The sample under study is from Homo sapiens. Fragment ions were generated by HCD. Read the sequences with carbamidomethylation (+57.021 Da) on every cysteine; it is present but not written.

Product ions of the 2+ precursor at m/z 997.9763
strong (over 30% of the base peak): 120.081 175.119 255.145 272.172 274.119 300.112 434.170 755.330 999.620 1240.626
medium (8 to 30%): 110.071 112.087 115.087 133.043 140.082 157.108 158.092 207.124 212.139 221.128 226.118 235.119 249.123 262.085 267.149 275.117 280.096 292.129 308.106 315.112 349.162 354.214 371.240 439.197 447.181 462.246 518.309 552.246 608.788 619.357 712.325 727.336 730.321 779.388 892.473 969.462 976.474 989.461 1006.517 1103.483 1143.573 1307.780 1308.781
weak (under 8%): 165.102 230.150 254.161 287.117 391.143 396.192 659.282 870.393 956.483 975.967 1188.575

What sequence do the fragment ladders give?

Taking the precursor at m/z 997.9763 with its charge of 2+, we get a neutral mass of 1993.938 Da.

y series from the C-terminal end, starting value H2O + H+ (19.018):
y1 175.119: +156.101 = R
y2 272.172: +97.053 = P
y3 371.240: +99.068 = V
y4 518.309: +147.069 = F
y5 619.357: +101.048 = T
y6 779.388: +160.031 = C(+57.02)
y7 892.473: +113.085 = L/I
y8 1006.517: +114.044 = N
y9 1143.573: +137.056 = H
y10 1240.626: +97.053 = P
Beyond the last y ion, up to the whole peptide (MH+): 754.32 = an unresolved gap

b series read N-terminus first; origin at a proton (1.007):
b2 292.129: +291.122 = perhaps Q + Y (order unknown)
b3 439.197: +147.068 = F
b5 755.330: +316.133 = perhaps C(+57.02) + R (order unknown)
b 1103.483: +348.153 = an unresolved gap

From these steps alone: [291.122]F[316.133]PHNLCTFVPR. L is written for L/I.

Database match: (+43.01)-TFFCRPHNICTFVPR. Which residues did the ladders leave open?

291.122 Da is (+43.01)-TF, whose residues add up to 291.122.
316.133 Da is C(+57.02)R, whose residues add up to 316.132.
Total: 1993.940 Da calculated, 1993.938 Da from the precursor.

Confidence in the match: very strong, 99%
Marked peaks:
* 110.071 = imm. H
* 112.087 = imm. R-NH3
* 120.081 = imm. F
* 133.043 = imm. C(cam)
* 157.108 = y1-H2O
* 158.092 = y1-NH3
* 175.119 = y1
* 207.124 = internal PH-CO
* 221.128 = internal TF-CO
* 235.119 = internal PH
* 249.123 = internal TF
* 254.161 = y2-H2O
* 255.145 = y2-NH3
* 262.085 = internal CT
* 272.172 = y2
* 274.119 = b2-H2O
* 292.129 = b2
* 308.106 = internal FC
* 349.162 = internal PHN
* 354.214 = y3-NH3
* 371.240 = y3
* 439.197 = b3
* 462.246 = internal PHNI
* 518.309 = y4
* 552.246 = b8^2+
* 608.788 = b9^2+
* 619.357 = y5
* 727.336 = a5
* 730.321 = b11-H2O^2+
* 755.330 = b5
* 779.388 = y6
* 892.473 = y7
* 989.461 = prec-NH3^2+
* 1006.517 = y8
* 1103.483 = b8
* 1143.573 = y9
* 1240.626 = y10